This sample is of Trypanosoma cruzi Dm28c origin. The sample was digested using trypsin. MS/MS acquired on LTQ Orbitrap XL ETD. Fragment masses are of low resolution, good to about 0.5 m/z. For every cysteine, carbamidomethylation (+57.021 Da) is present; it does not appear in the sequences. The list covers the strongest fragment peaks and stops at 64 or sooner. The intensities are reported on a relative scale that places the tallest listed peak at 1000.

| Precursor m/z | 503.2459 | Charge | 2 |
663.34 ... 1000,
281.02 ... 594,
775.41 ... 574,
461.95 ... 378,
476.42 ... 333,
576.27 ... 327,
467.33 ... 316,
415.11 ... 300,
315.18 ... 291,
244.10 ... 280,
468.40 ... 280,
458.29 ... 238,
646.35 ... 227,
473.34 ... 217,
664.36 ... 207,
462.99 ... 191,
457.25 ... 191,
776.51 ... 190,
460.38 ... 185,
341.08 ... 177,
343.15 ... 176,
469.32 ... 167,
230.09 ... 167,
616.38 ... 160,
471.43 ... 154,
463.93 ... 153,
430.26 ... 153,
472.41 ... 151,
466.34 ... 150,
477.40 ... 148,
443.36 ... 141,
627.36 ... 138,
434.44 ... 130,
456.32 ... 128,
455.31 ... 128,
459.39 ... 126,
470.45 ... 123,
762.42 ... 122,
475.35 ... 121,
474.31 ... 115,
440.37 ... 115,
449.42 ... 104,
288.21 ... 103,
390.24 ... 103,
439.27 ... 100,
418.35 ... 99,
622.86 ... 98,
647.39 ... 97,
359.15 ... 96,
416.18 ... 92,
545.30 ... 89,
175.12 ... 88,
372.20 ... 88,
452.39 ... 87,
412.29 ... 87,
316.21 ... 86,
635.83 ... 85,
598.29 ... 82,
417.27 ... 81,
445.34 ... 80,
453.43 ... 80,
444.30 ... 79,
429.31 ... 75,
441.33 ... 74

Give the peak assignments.
390.24 is y3 | 576.27 is y5 | 663.34 is y6 | 762.42 is y7 | 244.10 is b3 | 343.15 is b4 | 616.38 is b7 | 372.20 is y3-H2O | 646.35 is y6-NH3 | 598.29 is b7-H2O | 315.18 is a4 | 647.39 is y6-NH3 isotope | 664.36 is y6 isotope

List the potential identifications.
AGDVSSVENK (99%)

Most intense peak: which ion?
The ion at m/z 663.34 is y6, corresponding to the last 6 residues (SSVENK), charge 1+.